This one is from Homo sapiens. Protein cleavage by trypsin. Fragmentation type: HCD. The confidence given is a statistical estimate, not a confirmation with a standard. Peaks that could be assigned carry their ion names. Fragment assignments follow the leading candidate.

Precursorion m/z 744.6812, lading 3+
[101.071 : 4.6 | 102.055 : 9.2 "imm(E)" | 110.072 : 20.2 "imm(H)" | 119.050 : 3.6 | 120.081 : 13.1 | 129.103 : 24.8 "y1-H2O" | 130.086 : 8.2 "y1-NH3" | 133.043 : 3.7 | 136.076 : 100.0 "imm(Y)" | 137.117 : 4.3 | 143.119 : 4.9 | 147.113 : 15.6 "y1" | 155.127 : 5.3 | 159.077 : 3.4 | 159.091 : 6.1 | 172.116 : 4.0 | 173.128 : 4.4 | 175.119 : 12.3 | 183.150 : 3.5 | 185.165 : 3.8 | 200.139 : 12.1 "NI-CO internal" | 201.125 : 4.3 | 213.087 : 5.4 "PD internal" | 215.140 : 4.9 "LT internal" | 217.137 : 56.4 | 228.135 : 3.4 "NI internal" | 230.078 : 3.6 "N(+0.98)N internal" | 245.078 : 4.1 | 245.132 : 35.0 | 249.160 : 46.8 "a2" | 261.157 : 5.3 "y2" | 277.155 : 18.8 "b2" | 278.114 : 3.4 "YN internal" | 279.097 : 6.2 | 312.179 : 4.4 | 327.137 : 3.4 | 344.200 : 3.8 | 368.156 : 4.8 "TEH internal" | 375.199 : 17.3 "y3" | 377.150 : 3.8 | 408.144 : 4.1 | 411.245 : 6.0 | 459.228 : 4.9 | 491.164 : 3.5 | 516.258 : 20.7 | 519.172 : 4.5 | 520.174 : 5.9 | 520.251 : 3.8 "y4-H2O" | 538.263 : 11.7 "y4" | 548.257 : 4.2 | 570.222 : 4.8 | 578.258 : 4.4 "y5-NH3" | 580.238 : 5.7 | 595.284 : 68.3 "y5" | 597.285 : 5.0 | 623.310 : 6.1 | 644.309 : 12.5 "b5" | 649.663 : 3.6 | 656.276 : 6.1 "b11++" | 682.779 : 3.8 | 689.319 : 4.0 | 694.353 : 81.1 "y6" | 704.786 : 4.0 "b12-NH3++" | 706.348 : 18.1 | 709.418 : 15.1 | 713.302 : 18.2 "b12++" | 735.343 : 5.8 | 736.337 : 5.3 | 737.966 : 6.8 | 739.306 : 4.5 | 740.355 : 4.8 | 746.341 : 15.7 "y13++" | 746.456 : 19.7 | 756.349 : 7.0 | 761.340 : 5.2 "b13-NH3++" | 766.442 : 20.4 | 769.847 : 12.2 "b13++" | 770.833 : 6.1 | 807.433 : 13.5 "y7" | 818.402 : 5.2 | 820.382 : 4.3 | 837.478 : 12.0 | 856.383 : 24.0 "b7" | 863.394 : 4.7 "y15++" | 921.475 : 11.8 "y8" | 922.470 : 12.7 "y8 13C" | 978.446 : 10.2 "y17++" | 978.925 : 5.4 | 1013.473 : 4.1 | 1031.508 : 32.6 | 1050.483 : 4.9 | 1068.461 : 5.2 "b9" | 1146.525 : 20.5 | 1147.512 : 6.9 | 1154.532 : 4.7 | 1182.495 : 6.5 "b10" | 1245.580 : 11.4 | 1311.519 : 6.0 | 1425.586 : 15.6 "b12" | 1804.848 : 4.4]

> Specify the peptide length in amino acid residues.
A total of 19 residues.

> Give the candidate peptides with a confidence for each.
YLTEHPDPN(+0.98)NENIVGYNNK - strong, 90% / YLTEHPDPNN(+0.98)ENIVGYNNK - very weak, 10%

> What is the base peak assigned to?
The peak at m/z 136.076 is the ion imm(Y), which here means the immonium ion of tyrosine.

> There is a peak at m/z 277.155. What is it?
m/z 277.155 is identified as b2, representing the first 2 residues (YL), charge 1+.

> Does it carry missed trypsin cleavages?
No site was missed.

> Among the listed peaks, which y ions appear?
y1, y2, y3, y4, y5, y6, y7, y8, y13, y15 and y17.